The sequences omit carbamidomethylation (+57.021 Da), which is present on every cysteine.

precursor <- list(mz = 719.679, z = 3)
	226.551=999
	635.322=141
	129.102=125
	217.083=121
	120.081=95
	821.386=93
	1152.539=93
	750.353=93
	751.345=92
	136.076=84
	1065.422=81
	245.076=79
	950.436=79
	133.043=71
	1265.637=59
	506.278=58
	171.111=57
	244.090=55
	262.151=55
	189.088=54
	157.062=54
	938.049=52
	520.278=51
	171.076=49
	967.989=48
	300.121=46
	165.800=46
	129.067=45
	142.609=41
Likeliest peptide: TDTIKIFCLDEADEMLSR
Confidence in the match: 90%
Modifications: only the fixed ones | Elemental formula: C91H149N23O33S2 | Calculated monoisotopic mass: 2156.0130 Da | Intensity explained: 30% | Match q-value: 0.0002 | Residues whose order the peaks leave open: T1-D2, T3-D10, M15-L16, S17-R18
Peaks accounted for:
262.151: y2
506.278: y4
635.322: y5
750.353: y6
821.386: y7
950.436: y8
217.083: b2
300.121: b3-H2O
189.088: a2
120.081: imm(F)
133.043: imm(C(cam))

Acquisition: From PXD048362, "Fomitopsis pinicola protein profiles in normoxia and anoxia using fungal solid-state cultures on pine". Taxon: Fomitopsis pinicola. Proteins were proteolysed with trypsin. The spectra were recorded on Orbitrap Exploris 480.